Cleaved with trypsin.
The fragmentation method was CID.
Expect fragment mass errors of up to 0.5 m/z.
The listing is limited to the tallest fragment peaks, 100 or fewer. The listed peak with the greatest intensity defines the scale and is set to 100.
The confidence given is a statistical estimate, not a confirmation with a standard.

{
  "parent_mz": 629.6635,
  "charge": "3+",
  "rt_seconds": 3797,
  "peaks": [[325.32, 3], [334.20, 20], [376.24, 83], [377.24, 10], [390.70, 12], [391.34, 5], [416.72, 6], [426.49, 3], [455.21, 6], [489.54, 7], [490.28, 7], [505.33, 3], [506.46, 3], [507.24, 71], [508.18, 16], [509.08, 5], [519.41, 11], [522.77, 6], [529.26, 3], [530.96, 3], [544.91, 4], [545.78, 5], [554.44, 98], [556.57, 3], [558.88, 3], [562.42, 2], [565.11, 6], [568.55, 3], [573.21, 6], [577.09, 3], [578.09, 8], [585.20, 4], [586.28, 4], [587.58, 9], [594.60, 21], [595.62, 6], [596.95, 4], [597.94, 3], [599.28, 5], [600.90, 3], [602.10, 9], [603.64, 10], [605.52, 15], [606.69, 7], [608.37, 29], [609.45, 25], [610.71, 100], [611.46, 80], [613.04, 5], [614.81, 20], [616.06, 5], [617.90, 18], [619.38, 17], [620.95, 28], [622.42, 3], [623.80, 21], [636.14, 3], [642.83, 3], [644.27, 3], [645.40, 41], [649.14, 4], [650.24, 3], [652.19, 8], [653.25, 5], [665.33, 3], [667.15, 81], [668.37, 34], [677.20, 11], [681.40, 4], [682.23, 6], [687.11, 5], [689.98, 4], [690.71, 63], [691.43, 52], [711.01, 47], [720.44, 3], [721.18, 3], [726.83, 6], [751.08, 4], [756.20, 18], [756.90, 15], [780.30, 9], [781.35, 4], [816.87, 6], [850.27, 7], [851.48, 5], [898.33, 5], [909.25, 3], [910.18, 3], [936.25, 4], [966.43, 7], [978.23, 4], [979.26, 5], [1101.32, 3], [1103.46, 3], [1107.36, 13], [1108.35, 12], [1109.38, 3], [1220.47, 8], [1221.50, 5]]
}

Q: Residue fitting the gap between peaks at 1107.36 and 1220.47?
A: The gap amounts to 113.11; the matching residue is leucine or isoleucine (L/I) at residue mass 113.08.

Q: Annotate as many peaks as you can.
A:
ion	m/z
y1 +K[+229.1629]	376.24
y2 +M	507.24
y3 +C[+57.0215]	667.15
y3++	334.20
y4 +L	780.30
y4++	390.70
y5 +E	909.25
y6++ +Q	519.41
b3 +[+229.1629]-GIE	529.26
b4 +G	586.28
b6 +TY	850.27
b8 +QE	1107.36
b8++	554.44
b9 +L	1220.47
b9++	610.71
b10++ +C[+57.0215]	690.71
b11++ +M	756.20
p-H2O+++	623.80
y1 isotope	377.24
y2 isotope	508.18
y4 isotope	781.35
b8 isotope	1108.35
b9 isotope	1221.50

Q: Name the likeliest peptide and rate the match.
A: [+229.1629]-GIEGTYQELC[+57.0215]MK[+229.1629]
Confidence in the match: 99%

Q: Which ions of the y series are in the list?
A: y1, y2, y3, y4, y5 and y6.

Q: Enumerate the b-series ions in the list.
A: b3, b4, b6, b8, b9, b10 and b11.